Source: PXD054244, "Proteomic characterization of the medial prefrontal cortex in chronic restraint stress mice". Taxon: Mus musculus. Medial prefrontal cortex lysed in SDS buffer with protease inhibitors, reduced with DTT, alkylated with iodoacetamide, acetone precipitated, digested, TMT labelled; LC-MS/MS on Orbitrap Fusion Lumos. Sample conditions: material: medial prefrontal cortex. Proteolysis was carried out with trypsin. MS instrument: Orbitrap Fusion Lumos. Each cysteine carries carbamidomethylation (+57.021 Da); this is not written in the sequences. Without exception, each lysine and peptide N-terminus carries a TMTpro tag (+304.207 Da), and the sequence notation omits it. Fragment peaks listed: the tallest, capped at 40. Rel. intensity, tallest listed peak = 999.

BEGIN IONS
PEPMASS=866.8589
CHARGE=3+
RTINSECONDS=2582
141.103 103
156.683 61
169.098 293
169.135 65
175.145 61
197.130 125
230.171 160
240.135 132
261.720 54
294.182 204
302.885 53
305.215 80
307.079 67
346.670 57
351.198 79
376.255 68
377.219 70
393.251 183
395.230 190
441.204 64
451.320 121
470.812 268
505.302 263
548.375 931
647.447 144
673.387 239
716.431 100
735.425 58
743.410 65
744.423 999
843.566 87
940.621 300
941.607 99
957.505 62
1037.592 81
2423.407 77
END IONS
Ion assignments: 451.320 is y1 +K, 548.375 is y2 +P, 647.447 is y3 +V, 843.566 is y5 +PV, 940.621 is y6 +P, 470.812 is y6^2+, 376.255 is b1 +A, 505.302 is b2 +E, 673.387 is b4 +PA, 744.423 is b5 +A, 1037.592 is b8 +PPV, 716.431 is a5, 141.103 is internal PA-CO, 169.098 is internal PA, 169.135 is internal PV-CO, 197.130 is internal PV, 240.135 is internal PAA, 294.182 is internal PPV, 393.251 is internal PPVV, 395.230 is internal PPVT, 305.215 is cleaved tag
Peptide call: AEPAAPPVTPAAPALPPVVPK (0.99)
Calculated mass: 2597.5442 Da
Error: +4.1 ppm
Matched intensity: 82%
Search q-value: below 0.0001
Stretches of unproven order: P3-A4, P6-V8, T9-L15, P17-V18